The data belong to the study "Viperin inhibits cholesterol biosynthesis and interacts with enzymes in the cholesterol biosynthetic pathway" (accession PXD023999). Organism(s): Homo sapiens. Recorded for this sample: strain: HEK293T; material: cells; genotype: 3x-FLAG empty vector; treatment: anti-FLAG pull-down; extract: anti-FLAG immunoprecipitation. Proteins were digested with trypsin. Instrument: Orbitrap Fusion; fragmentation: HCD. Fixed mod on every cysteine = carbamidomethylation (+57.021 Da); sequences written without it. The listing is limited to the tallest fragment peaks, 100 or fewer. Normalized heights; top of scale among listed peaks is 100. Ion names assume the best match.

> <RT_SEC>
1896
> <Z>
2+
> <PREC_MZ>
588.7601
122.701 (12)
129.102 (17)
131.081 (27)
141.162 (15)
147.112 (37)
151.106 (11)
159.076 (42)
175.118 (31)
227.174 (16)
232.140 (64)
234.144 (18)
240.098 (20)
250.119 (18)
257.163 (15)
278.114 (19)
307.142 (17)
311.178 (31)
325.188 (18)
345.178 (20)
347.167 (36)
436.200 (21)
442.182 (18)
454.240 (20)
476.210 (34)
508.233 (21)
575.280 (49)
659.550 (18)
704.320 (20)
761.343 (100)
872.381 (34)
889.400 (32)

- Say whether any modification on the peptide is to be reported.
  Yes, specifically deamidation on N9.

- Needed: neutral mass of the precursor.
  The value is 1175.506 Da, the product of (m/z − 1.00728) and 2.

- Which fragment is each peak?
  y1 +R = 175.118, y2 +G = 232.140, y3 +N[+0.9840] = 347.167, y4 +E = 476.210, y5 +V = 575.280, y6 +E = 704.320, y7 +G = 761.343, y8 +Q = 889.400, b2 +SA = 159.076, y8-NH3 = 872.381, y8-H2O^2+ = 436.200, a2 = 131.081

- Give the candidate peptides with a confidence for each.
  SAEQGEVEN[+0.9840]GR
Estimated probability: 99%